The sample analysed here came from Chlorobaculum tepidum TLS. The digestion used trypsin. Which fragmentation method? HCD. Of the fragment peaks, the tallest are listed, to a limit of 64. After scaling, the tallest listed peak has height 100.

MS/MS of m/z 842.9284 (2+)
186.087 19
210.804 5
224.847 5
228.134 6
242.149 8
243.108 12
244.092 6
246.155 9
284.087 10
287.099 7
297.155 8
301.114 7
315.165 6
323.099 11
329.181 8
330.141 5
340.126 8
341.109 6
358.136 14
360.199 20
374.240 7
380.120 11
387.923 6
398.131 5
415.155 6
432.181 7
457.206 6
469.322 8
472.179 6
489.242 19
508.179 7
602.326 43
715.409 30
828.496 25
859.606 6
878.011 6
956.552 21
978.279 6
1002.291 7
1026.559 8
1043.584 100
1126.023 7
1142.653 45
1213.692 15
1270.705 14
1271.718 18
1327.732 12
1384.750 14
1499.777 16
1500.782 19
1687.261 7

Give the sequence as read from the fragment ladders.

The neutral mass calculated from the precursor m/z 842.9284 and charge 2+ is 1683.842 Da.

y ions: C-terminus first, starting mass water plus a proton (19.018):
y2 246.155: +227.137 = a gap that fits A + R, or L/I + N, or Q + V (order open)
y3 360.199: +114.044 = N
y4 489.242: +129.043 = E
y5 602.326: +113.084 = L/I
y6 715.409: +113.083 = L/I
y7 828.496: +113.087 = L/I
y8 956.552: +128.056 = Q
y9 1043.584: +87.032 = S
y10 1142.653: +99.069 = V
y11 1213.692: +71.039 = A
y12 1270.705: +57.013 = G
y13 1327.732: +57.027 = G
y14 1384.750: +57.018 = G
y15 1499.777: +115.027 = D
Remainder from the last y ion to MH+: 185.07 = a gap that fits A + N, or G + Q (order open)

b ions read from the N-terminal end; the starting point is a proton (1.007):
b2 186.087: +185.080 = a gap that fits A + N, or G + Q (order open)
b3 301.114: +115.027 = D
b4 358.136: +57.022 = G
b5 415.155: +57.019 = G
b6 472.179: +57.024 = G

These singly charged ions give only part of the sequence: <185.080>DGGGAVSQLLLEN<227.137>. Leu and Ile weigh the same, so both are written L.

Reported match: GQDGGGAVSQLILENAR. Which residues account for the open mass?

185.080: GQ, 185.080 by calculation
227.137: AR, 227.138 by calculation
The peptide's calculated mass is 1683.854 Da.

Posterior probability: 0.90
Fragment assignments: y9 = 1043.58, y10 = 1142.65, y5 = 602.33, y6 = 715.41, y7 = 828.50, y8 = 956.55, y3 = 360.20, y4 = 489.24, b2 = 186.09, y15 isotope = 1500.78, y12 isotope = 1271.72, y15 = 1499.78, y11 = 1213.69, b4 = 358.14, y14 = 1384.75, y12 = 1270.71, int. GGGA = 243.11, y13 = 1327.73, b3-NH3 = 284.09, y2 = 246.16, int. VSQ-H2O = 297.16, b4-H2O = 340.13, int. QL = 242.15, y9-NH3 = 1026.56, int. SQL = 329.18, int. DGGG = 287.10, b3 = 301.11, b4-NH3 = 341.11, b5 = 415.16, int. VSQ = 315.17, int. GAV = 228.13, b6 = 472.18, int. QD = 244.09, a4 = 330.14, b5-NH3 = 398.13